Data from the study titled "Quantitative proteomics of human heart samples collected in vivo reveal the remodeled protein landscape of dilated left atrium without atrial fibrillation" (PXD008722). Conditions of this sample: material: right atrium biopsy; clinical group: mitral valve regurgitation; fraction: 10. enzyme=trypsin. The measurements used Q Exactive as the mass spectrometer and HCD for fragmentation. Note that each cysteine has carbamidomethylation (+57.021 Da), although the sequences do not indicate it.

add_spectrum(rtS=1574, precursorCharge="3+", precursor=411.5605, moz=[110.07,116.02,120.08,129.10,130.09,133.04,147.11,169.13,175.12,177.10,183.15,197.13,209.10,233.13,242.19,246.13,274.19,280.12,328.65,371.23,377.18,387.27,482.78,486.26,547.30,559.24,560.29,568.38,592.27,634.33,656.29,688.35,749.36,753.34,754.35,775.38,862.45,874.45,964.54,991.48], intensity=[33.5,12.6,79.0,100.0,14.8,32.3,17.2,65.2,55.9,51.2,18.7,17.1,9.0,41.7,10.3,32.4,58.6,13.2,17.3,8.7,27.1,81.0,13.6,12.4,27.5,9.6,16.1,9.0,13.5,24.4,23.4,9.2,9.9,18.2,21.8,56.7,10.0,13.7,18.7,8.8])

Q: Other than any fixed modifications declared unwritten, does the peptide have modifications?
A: No, none.

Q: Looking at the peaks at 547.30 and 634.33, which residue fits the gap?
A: Delta = 87.03; match: serine (S) (residue mass 87.03).

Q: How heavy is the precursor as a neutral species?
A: First m/z − 1.00728, then × 3: 1231.660 Da.

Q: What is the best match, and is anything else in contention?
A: IKELDSCLVR [99%]

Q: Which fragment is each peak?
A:
m/z 133.04: imm. C(cam)
m/z 175.12: y1
m/z 242.19: b2
m/z 274.19: y2
m/z 371.23: b3
m/z 387.27: y3
m/z 486.26: internal KELD
m/z 547.30: y4
m/z 560.29: y9^2
m/z 634.33: y5
m/z 749.36: y6
m/z 862.45: y7
m/z 991.48: y8

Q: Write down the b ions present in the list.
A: b2 and b3.

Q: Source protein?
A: Golgin subfamily A member 4 (GOLGA4, Q13439), residues 1856 to 1865.

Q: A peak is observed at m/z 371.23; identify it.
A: m/z 371.23, ion b3, the first 3 residues (IKE), charge 1+.